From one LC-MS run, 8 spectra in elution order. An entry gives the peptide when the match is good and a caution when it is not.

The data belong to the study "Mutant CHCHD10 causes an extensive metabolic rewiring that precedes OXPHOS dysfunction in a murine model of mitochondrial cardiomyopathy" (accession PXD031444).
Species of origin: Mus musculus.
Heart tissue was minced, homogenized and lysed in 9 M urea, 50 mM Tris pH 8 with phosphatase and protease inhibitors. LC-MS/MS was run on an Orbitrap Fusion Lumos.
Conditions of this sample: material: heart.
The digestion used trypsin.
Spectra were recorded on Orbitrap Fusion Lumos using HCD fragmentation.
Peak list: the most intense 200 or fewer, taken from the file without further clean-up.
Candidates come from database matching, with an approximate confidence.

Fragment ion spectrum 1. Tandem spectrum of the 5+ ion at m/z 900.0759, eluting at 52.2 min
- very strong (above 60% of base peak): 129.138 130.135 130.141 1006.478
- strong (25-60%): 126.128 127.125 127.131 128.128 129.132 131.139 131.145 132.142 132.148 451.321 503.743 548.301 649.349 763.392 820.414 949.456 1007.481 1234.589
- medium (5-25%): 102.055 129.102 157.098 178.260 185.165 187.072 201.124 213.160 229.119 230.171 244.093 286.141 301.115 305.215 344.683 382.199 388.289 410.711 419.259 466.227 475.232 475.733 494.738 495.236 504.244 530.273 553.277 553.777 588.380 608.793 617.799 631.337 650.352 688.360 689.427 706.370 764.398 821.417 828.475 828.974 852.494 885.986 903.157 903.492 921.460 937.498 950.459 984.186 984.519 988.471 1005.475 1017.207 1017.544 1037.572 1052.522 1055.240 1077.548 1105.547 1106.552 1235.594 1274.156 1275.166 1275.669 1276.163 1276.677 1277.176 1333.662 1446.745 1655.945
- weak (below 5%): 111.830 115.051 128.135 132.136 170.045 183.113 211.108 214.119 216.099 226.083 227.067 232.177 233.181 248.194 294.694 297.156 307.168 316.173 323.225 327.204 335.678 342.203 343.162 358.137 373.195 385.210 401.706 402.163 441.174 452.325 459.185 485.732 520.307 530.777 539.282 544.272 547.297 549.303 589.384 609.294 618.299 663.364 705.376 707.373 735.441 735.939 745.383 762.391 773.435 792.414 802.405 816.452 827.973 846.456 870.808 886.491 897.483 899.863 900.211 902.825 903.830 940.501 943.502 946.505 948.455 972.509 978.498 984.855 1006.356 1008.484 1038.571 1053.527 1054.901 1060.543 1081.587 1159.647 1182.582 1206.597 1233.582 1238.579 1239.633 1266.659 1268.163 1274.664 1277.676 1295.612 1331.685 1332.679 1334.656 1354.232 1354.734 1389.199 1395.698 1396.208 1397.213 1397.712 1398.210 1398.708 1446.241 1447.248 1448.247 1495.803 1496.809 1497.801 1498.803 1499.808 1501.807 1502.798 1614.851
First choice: [+304.2071]-NETGGGEGVEVLVNEPYEK[+304.2071]DDGEK[+304.2071]GQYTHK[+304.2071] as its M+1 isotope (95%)
Bonds covered: 26 of 29
Fragment assignments: 451.321 y1; 588.380 y2; 294.694 y2^2; 689.427 y3; 852.494 y4; 1037.572 y6; 735.441 y7^2; 1655.945 y9; 828.475 y9^2; 885.986 y10^2; 943.502 y11^2; 1159.647 y12^2; 773.435 y12^3; 816.452 y13^3; 870.808 y14^3; 1354.232 y15^2; 903.157 y15^3; 984.186 y17^3; 1017.207 y18^3; 1054.901 y19^3; 419.259 b1; 548.301 b2; 649.349 b3; 706.370 b4; 763.392 b5; 820.414 b6; 949.456 b7; 1006.478 b8; 1105.547 b9; 1234.589 b10; 1333.662 b11; 1446.745 b12; 631.337 b3-H2O; 688.360 b4-H2O; 745.383 b5-H2O; 802.405 b6-H2O; 988.471 b8-H2O; 520.307 a2; 792.414 a6; 921.460 a7; 1077.548 a9; 1206.597 a10; 115.051 int(GG); 129.102 int(GV-CO); 157.098 int(GV); 185.165 int(VL-CO); 187.072 int(GE); 201.124 int(VE-CO); 211.108 int(VE-H2O); 213.160 int(VL); 214.119 int(VN); 216.099 int(TGG); 226.083 int(NE-H2O); 229.119 int(VE); 244.093 int(NE); 286.141 int(EGV); 301.115 int(GGGE); 327.204 int(LVN); 342.203 int(EVL); 343.162 int(VNE); 385.210 int(GVEV); 663.364 int(K[+304.2071]DD); 937.498 int(PYEK[+304.2071]D); 1052.522 int(PYEK[+304.2071]DD); 102.055 immonium E; 305.215 cleaved tag; 126.128 reporter ion; 127.125 reporter ion; 127.131 reporter ion; 128.128 reporter ion; 128.135 reporter ion; 129.132 reporter ion; 129.138 reporter ion; 130.135 reporter ion; 130.141 reporter ion; 131.139 reporter ion; 131.145 reporter ion; 132.136 reporter ion; 132.142 reporter ion; 132.148 reporter ion; 452.325 y1 isotope; 549.303 b2 isotope; 589.384 y2 isotope; 650.352 b3 isotope; 707.373 b4 isotope; 735.939 y7^2 isotope; 764.398 b5 isotope; 821.417 b6 isotope; 828.974 y9^2 isotope; 886.491 y10^2 isotope; 903.492 y15^3 isotope; 903.830 y15^3 2nd isotope; 950.459 b7 isotope; 984.519 y17^3 isotope; 984.855 y17^3 2nd isotope; 1007.481 b8 isotope; 1008.484 b8 2nd isotope; 1017.544 y18^3 isotope; 1038.571 y6 isotope; 1053.527 int(PYEK[+304.2071]DD) isotope; 1055.240 y19^3 isotope; 1106.552 b9 isotope; 1235.594 b10 isotope; 1334.656 b11 isotope; 1354.734 y15^2 isotope

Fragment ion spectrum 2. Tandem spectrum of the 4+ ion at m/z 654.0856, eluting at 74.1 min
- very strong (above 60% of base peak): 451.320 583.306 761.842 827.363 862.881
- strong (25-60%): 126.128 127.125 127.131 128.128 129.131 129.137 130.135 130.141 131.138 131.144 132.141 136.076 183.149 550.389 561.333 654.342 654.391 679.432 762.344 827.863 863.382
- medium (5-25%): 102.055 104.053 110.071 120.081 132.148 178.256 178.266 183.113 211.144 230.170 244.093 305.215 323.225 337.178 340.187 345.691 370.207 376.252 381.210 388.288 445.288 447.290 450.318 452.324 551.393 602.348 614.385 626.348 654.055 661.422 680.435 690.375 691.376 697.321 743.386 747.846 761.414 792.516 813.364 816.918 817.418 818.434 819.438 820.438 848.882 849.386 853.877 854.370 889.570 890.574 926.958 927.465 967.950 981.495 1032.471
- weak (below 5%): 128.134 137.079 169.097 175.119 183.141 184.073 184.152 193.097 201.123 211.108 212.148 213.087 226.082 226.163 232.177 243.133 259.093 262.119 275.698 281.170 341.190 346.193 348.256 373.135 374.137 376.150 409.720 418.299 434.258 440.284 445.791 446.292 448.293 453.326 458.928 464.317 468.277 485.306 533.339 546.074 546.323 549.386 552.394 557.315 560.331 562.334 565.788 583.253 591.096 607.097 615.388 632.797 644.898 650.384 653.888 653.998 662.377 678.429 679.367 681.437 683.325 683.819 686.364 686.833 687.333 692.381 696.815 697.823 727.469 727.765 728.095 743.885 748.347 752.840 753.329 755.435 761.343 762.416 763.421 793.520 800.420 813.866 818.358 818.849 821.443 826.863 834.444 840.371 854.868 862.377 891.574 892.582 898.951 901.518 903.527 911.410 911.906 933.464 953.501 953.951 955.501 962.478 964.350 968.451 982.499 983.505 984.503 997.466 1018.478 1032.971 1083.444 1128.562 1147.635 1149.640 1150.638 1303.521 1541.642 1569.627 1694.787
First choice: [+304.2071]-AANEAGYFNEEMAPIEVK[+304.2071] plus a sodium ion in place of a proton (+21.982 Da), site not determined (90%)
Fragment assignments: 451.320 y1; 226.163 y1^2; 550.389 y2; 275.698 y2^2; 679.432 y3; 792.516 y4; 889.570 y5; 445.288 y5^2; 546.323 y7^2; 686.364 y9^2; 743.386 y10^2; 816.918 y11^2; 926.958 y13^2; 962.478 y14^2; 376.252 b1; 447.290 b2; 561.333 b3; 690.375 b4; 761.414 b5; 818.434 b6; 981.495 b7; 1128.562 b8; 661.422 y3-H2O; 1018.478 y15-NH3^2; 800.420 b6-H2O; 348.256 a1; 533.339 a3; 662.377 a4; 953.501 a7; 340.187 int(PIE); 102.055 immonium E; 104.053 immonium M; 120.081 immonium F; 136.076 immonium Y; 305.215 cleaved tag; 126.128 reporter ion; 127.125 reporter ion; 127.131 reporter ion; 128.128 reporter ion; 128.134 reporter ion; 129.131 reporter ion; 129.137 reporter ion; 130.135 reporter ion; 130.141 reporter ion; 131.138 reporter ion; 131.144 reporter ion; 132.141 reporter ion; 132.148 reporter ion; 137.079 immonium Y isotope; 341.190 int(PIE) isotope; 445.791 y5^2 isotope; 446.292 y5^2 2nd isotope; 448.293 b2 isotope; 452.324 y1 isotope; 453.326 y1 2nd isotope; 551.393 y2 isotope; 552.394 y2 2nd isotope; 562.334 b3 isotope; 680.435 y3 isotope; 681.437 y3 2nd isotope; 691.376 b4 isotope; 692.381 b4 2nd isotope; 743.885 y10^2 isotope; 762.416 b5 isotope; 763.421 b5 2nd isotope; 793.520 y4 isotope; 817.418 y11^2 isotope; 819.438 b6 isotope; 820.438 b6 2nd isotope; 821.443 b6 3rd isotope; 890.574 y5 isotope; 891.574 y5 2nd isotope; 892.582 y5 3rd isotope; 927.465 y13^2 isotope; 982.499 b7 isotope; 983.505 b7 2nd isotope; 984.503 b7 3rd isotope

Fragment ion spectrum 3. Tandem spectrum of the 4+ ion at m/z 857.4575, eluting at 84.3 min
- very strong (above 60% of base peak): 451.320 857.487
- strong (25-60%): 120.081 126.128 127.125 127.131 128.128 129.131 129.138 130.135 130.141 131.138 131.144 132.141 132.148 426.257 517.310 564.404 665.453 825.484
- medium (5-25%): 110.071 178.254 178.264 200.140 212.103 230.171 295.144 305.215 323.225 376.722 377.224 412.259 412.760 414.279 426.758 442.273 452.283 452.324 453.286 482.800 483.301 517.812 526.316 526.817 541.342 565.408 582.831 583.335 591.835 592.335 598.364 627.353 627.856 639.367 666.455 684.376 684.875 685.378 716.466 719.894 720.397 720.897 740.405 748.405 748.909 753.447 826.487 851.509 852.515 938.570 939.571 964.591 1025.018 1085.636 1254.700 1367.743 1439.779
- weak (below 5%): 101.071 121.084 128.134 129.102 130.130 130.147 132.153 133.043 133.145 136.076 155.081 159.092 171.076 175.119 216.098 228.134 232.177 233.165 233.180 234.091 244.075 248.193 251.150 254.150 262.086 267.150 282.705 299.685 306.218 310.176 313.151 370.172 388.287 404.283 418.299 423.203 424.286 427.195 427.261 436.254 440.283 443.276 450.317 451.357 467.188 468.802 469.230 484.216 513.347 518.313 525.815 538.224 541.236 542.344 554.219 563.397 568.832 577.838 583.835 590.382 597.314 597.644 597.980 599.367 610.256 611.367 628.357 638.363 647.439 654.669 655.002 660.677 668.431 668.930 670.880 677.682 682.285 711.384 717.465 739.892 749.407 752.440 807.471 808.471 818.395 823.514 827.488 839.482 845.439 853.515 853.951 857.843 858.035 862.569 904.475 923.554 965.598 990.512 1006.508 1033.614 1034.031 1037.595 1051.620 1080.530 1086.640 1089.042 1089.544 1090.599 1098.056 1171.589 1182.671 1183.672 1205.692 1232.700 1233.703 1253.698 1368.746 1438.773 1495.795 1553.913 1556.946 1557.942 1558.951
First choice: [+304.2071]-HVGPGVLSMANAGPNTNGSQFFIC[+57.0215]TIK[+304.2071] as its M+1 isotope (60%); or [+304.2071]-HVGPGVLSMANAGPNTN[+0.9840]GSQFFIC[+57.0215]TIK[+304.2071] (20%)
Fragment assignments for the first candidate: 451.320 y1; 564.404 y2; 282.705 y2^2; 665.453 y3; 825.484 y4; 938.570 y5; 1085.636 y6; 1232.700 y7; 442.273 b1; 541.342 b2; 598.364 b3; 299.685 b3^2; 752.440 b5; 376.722 b5^2; 851.509 b6; 426.257 b6^2; 964.591 b7; 482.800 b7^2; 1051.620 b8; 526.316 b8^2; 1182.671 b9; 591.835 b9^2; 1253.698 b10; 627.353 b10^2; 1367.743 b11; 684.376 b11^2; 1438.773 b12; 719.894 b12^2; 1495.795 b13; 748.405 b13^2; 853.951 b15^2; 904.475 b16^2; 647.439 y3-H2O; 807.471 y4-H2O; 1033.614 b8-H2O; 517.310 b8-H2O^2; 582.831 b9-H2O^2; 711.384 b12-NH3^2; 739.892 b13-NH3^2; 845.439 b15-NH3^2; 1025.018 b19-NH3^2; 1089.042 b20-NH3^2; 414.279 a1; 513.347 a2; 823.514 a6; 155.081 int(GP); 212.103 int(PN); 216.098 int(NT); 234.091 int(C[+57.0215]T-CO); 244.075 int(C[+57.0215]T-H2O); 254.150 int(VGP); 262.086 int(C[+57.0215]T); 267.150 int(FF-CO); 295.144 int(FF); 313.151 int(PNT); 370.172 int(GPNT); 423.203 int(QFF); 427.195 int(PNTN); 484.216 int(PNTNG); 101.071 immonium Q; 110.071 immonium H; 120.081 immonium F; 133.043 immonium C(cam); 305.215 cleaved tag; 126.128 reporter ion; 127.125 reporter ion; 127.131 reporter ion; 128.128 reporter ion; 128.134 reporter ion; 129.131 reporter ion; 129.138 reporter ion; 130.130 reporter ion; 130.135 reporter ion; 130.141 reporter ion; 130.147 reporter ion; 131.138 reporter ion; 131.144 reporter ion; 132.141 reporter ion; 132.148 reporter ion; 132.153 reporter ion; 133.145 reporter ion; 121.084 immonium F isotope; 306.218 cleaved tag isotope; 377.224 b5^2 isotope; 426.758 b6^2 isotope; 427.261 b6^2 2nd isotope; 443.276 b1 isotope; 452.324 y1 isotope; 483.301 b7^2 isotope; 517.812 b8-H2O^2 isotope; 518.313 b8-H2O^2 2nd isotope; 526.817 b8^2 isotope; 542.344 b2 isotope; 565.408 y2 isotope; 583.335 b9-H2O^2 isotope; 583.835 b9-H2O^2 2nd isotope; 592.335 b9^2 isotope; 599.367 b3 isotope; 627.856 b10^2 isotope; 628.357 b10^2 2nd isotope; 666.455 y3 isotope; 684.875 b11^2 isotope; 685.378 b11^2 2nd isotope; 720.397 b12^2 isotope; 720.897 b12^2 2nd isotope; 748.909 b13^2 isotope; 749.407 b13^2 2nd isotope; 753.447 b5 isotope; 808.471 y4-H2O isotope; 826.487 y4 isotope; 827.488 y4 2nd isotope; 852.515 b6 isotope; 853.515 b6 2nd isotope; 939.571 y5 isotope; 965.598 b7 isotope; 1086.640 y6 isotope; 1089.544 b20-NH3^2 isotope; 1183.672 b9 isotope; 1233.703 y7 isotope; 1254.700 b10 isotope; 1368.746 b11 isotope; 1439.779 b12 isotope

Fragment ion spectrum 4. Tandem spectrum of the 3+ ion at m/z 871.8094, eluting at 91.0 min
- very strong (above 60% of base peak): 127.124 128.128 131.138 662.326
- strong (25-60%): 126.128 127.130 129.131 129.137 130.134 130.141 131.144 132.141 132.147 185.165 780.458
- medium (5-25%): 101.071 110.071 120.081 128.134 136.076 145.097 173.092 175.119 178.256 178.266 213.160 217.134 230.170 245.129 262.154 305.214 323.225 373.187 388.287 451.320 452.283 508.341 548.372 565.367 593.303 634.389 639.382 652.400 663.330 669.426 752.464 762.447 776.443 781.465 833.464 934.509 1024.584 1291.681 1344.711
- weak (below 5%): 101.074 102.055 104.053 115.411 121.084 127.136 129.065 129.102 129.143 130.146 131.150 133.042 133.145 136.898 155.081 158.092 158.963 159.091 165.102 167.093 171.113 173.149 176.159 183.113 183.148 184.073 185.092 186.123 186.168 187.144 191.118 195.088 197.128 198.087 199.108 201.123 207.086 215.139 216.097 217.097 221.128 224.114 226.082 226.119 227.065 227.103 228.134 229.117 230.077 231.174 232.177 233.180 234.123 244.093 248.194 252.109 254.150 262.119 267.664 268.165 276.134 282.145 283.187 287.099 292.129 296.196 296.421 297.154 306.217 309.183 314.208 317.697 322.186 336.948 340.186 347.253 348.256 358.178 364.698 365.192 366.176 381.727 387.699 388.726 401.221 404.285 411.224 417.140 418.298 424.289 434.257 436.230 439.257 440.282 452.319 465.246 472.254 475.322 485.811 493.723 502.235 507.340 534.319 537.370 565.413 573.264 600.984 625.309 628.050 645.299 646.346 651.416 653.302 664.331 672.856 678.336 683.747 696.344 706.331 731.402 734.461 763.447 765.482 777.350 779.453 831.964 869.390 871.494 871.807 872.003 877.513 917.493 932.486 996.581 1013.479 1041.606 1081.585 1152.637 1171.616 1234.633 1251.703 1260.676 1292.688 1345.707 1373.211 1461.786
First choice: [+304.2071]-FLSQPFQVAE[-18.0106]VFTGHMGK[+304.2071] (85%)
Precursor error: -0.3 ppm; Bonds covered: 16 of 17
Fragment assignments: 451.320 y1; 508.341 y2; 639.382 y3; 776.443 y4; 388.726 y4^2; 833.464 y5; 934.509 y6; 1081.585 y7; 1291.681 y9; 646.346 y9^2; 1461.786 y11; 731.402 y11^2; 917.493 y14^2; 452.283 b1; 565.367 b2; 652.400 b3; 780.458 b4; 877.513 b5; 1024.584 b6; 1152.637 b7; 1251.703 b8; 1344.711 y10-H2O; 672.856 y10-H2O^2; 634.389 b3-H2O; 762.447 b4-H2O; 424.289 a1; 537.370 a2; 752.464 a4; 996.581 a6; 871.807 precursor^3; 167.093 int(GH-CO); 171.113 int(VA); 183.113 int(LS-H2O); 195.088 int(GH); 198.087 int(SQ-H2O); 201.123 int(LS); 216.097 int(SQ); 217.134 int(PF-CO); 226.119 int(QP); 228.134 int(QV); 245.129 int(PF); 276.134 int(FQ); 282.145 int(VAE[-18.0106]); 358.178 int(E[-18.0106]VF); 373.187 int(QPF); 472.254 int(PFQV); 101.071 immonium Q; 104.053 immonium M; 110.071 immonium H; 120.081 immonium F; 305.214 cleaved tag; 126.128 reporter ion; 127.124 reporter ion; 127.130 reporter ion; 127.136 reporter ion; 128.128 reporter ion; 128.134 reporter ion; 129.131 reporter ion; 129.137 reporter ion; 129.143 reporter ion; 130.134 reporter ion; 130.141 reporter ion; 130.146 reporter ion; 131.138 reporter ion; 131.144 reporter ion; 131.150 reporter ion; 132.141 reporter ion; 132.147 reporter ion; 133.145 reporter ion; 121.084 immonium F isotope; 306.217 cleaved tag isotope; 452.319 y1 isotope; 763.447 b4-H2O isotope; 781.465 b4 isotope; 1292.688 y9 isotope; 1345.707 y10-H2O isotope

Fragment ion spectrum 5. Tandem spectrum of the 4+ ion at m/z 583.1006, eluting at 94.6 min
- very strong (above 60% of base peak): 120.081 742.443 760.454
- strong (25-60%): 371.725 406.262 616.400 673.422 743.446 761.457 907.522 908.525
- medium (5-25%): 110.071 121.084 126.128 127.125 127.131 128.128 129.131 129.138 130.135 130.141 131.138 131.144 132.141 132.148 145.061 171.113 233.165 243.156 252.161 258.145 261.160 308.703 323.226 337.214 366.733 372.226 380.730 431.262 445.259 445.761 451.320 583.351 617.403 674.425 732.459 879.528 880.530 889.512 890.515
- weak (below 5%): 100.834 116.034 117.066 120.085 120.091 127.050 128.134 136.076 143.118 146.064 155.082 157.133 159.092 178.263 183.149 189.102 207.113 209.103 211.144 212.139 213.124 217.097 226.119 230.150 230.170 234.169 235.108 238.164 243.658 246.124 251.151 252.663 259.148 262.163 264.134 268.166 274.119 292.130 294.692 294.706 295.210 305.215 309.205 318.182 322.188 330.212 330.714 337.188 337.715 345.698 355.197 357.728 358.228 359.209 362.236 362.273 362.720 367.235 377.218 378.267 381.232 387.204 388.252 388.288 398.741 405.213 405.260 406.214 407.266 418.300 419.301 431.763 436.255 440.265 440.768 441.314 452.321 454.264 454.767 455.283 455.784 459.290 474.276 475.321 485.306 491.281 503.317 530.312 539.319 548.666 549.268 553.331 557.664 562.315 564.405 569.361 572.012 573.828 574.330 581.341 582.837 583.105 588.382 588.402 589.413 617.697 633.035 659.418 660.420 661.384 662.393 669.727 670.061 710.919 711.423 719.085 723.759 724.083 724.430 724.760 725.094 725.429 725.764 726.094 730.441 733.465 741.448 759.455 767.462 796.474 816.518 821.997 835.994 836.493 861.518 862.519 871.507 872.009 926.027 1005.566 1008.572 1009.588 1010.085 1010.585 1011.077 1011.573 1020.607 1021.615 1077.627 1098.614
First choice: unassigned

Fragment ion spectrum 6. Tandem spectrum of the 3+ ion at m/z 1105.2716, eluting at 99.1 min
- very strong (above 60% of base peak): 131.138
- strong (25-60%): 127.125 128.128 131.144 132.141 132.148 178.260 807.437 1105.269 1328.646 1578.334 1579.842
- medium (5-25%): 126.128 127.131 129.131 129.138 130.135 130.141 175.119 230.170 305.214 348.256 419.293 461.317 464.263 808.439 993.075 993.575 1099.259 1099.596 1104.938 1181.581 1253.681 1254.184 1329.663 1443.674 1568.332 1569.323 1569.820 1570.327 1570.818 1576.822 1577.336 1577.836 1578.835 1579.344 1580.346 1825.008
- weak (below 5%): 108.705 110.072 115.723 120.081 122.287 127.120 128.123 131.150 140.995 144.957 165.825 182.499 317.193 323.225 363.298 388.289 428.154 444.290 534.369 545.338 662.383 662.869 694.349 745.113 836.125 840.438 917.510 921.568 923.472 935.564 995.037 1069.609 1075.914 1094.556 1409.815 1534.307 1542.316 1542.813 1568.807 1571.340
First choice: [+304.2071]-RTPFGAYGGLLK[+304.2071]DFSATDLTEFAAR as its M+1 isotope (99%)
Bonds covered: 12 of 24
Fragment assignments: 175.119 y1; 317.193 y3; 464.263 y4; 694.349 y6; 807.437 y7; 1094.556 y10; 1181.581 y11; 1328.646 y12; 1443.674 y13; 995.037 y15^2; 461.317 b1; 662.869 b10^2; 935.564 b12^2; 993.075 b13^2; 1253.681 b18^2; 1534.307 b23^2; 545.338 b2-NH3; 917.510 b6-NH3; 534.369 a2; 1099.259 precursor-NH3^3; 1104.938 precursor^3; 120.081 immonium F; 305.214 cleaved tag; 126.128 reporter ion; 127.120 reporter ion; 127.125 reporter ion; 127.131 reporter ion; 128.123 reporter ion; 128.128 reporter ion; 129.131 reporter ion; 129.138 reporter ion; 130.135 reporter ion; 130.141 reporter ion; 131.138 reporter ion; 131.144 reporter ion; 131.150 reporter ion; 132.141 reporter ion; 132.148 reporter ion; 808.439 y7 isotope; 993.575 b13^2 isotope; 1099.596 precursor-NH3^3 isotope; 1105.269 precursor^3 isotope; 1254.184 b18^2 isotope

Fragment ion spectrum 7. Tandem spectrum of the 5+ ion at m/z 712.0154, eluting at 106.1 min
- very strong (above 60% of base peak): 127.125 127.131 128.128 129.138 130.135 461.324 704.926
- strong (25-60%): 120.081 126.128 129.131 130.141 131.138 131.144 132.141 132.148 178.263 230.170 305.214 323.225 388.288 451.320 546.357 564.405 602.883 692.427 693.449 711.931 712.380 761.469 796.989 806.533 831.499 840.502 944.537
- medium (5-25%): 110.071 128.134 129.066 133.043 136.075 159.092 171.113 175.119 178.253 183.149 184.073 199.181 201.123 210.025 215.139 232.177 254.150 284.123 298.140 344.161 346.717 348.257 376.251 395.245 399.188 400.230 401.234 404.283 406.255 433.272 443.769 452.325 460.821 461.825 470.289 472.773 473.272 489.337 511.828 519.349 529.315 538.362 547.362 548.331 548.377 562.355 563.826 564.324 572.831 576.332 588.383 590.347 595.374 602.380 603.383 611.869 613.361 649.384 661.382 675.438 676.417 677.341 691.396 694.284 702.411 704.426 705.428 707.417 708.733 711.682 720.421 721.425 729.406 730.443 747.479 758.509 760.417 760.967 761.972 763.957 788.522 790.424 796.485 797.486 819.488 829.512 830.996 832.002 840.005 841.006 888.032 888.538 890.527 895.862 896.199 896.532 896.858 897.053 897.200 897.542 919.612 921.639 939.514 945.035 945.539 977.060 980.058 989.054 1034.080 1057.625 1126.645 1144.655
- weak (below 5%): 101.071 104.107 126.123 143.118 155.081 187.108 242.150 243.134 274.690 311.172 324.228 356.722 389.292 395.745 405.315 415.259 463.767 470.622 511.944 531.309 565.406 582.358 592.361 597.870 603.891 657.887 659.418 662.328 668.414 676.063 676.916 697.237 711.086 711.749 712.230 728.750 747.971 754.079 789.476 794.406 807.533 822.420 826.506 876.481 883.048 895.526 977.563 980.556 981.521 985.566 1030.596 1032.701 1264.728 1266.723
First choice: [+304.2071]-ALK[+304.2071]PGEFGLASIC[+57.0215]NGGGGASALLIEK[+304.2071]L (99%)
Precursor error: +2.5 ppm; Bonds covered: 18 of 26; Peptide ends: one end was not made by the enzyme
Fragment assignments: 564.405 y2; 693.449 y3; 806.533 y4; 919.612 y5; 1032.701 y6; 376.251 b1; 489.337 b2; 921.639 b3; 461.324 b3^2; 538.362 b5^2; 602.883 b6^2; 676.417 b7^2; 704.926 b8^2; 761.469 b9^2; 796.989 b10^2; 840.502 b11^2; 897.053 b12^2; 977.060 b13^2; 1034.080 b14^2; 675.438 y3-H2O; 788.522 y4-H2O; 831.499 b11-H2O^2; 888.032 b12-H2O^2; 348.257 a1; 242.150 int(GLA); 284.123 int(PGE); 120.081 immonium F; 133.043 immonium C(cam); 305.214 cleaved tag; 126.123 reporter ion; 126.128 reporter ion; 127.125 reporter ion; 127.131 reporter ion; 128.128 reporter ion; 128.134 reporter ion; 129.131 reporter ion; 129.138 reporter ion; 130.135 reporter ion; 130.141 reporter ion; 131.138 reporter ion; 131.144 reporter ion; 132.141 reporter ion; 132.148 reporter ion; 461.825 b3^2 isotope; 565.406 y2 isotope; 603.383 b6^2 isotope; 676.916 b7^2 isotope; 705.428 b8^2 isotope; 761.972 b9^2 isotope; 797.486 b10^2 isotope; 807.533 y4 isotope; 832.002 b11-H2O^2 isotope; 841.006 b11^2 isotope; 888.538 b12-H2O^2 isotope; 977.563 b13^2 isotope

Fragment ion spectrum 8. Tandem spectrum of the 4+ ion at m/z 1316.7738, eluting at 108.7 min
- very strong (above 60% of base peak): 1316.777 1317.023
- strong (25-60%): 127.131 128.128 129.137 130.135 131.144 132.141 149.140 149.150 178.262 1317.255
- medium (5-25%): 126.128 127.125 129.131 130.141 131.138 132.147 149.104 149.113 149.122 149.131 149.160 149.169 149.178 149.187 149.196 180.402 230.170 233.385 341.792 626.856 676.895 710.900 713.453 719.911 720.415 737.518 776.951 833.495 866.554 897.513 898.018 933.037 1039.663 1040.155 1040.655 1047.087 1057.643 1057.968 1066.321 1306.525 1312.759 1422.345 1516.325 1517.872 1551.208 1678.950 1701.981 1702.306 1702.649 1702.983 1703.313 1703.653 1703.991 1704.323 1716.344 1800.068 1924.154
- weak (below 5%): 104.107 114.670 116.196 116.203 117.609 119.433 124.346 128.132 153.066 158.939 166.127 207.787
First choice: [+304.2071]-K[+304.2071]EGNASGVSLLEALDTILPPTRPTDK[+304.2071]PLRLPLQDVYK[+304.2071] as its M+2 isotope (80%); or [+304.2071]-K[+304.2071]EGNASGVSLLEALDTILPPTRPTDK[+304.2071]PLRLPLQ[+0.9840]DVYK[+304.2071] as its M+1 isotope (10%)
Fragment assignments for the first candidate: 713.453 y3; 1039.663 y12^2; 737.518 b1; 866.554 b2; 626.856 b7^2; 719.911 b9^2; 897.513 b12^2; 933.037 b13^2; 1047.087 b15^2; 710.900 b9-H2O^2; 1800.068 b26-H2O^2; 126.128 reporter ion; 127.125 reporter ion; 127.131 reporter ion; 128.128 reporter ion; 128.132 reporter ion; 129.131 reporter ion; 129.137 reporter ion; 130.135 reporter ion; 130.141 reporter ion; 131.138 reporter ion; 131.144 reporter ion; 132.141 reporter ion; 132.147 reporter ion; 720.415 b9^2 isotope; 898.018 b12^2 isotope